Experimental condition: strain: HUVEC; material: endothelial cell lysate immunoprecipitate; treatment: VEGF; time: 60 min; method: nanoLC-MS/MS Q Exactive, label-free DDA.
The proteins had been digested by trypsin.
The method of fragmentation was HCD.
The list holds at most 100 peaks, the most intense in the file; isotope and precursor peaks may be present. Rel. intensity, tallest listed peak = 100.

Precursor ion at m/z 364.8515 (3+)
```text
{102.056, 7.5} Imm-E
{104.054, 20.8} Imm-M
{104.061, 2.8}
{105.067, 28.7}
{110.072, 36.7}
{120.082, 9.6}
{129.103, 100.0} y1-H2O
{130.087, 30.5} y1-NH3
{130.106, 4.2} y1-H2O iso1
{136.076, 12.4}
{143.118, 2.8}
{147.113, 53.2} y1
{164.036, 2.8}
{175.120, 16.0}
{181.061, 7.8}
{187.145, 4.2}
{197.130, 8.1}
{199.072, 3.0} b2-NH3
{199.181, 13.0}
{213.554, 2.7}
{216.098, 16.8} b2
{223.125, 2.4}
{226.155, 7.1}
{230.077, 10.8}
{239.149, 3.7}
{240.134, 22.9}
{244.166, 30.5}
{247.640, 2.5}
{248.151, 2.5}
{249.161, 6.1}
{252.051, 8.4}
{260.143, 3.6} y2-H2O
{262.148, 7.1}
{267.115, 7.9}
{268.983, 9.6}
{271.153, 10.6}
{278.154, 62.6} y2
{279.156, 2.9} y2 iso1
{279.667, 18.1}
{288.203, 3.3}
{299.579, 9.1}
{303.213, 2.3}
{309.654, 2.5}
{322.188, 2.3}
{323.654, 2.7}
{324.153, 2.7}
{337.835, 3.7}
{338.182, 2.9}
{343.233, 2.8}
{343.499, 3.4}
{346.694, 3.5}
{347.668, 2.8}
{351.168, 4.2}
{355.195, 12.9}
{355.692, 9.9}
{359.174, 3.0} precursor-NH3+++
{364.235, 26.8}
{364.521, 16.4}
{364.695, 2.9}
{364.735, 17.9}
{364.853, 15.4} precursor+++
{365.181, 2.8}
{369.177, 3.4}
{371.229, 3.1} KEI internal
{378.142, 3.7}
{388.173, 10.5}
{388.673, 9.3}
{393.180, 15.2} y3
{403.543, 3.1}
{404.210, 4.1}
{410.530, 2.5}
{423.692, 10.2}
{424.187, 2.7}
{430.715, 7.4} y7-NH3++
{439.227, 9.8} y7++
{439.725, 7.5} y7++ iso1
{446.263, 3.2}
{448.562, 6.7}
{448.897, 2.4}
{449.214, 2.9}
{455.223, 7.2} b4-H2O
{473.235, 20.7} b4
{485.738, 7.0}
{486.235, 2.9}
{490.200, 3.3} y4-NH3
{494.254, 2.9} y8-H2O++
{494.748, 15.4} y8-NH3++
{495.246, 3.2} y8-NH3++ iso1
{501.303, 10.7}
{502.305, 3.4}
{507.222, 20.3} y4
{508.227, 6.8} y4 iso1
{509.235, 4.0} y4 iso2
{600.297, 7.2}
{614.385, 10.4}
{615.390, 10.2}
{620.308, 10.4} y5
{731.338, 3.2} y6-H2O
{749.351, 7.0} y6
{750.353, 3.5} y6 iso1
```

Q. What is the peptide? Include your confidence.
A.
- SQKEINDMK, 99%

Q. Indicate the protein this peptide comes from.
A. Cytoskeleton-associated protein 4 (CKAP4, Q07065), residues 262 to 270.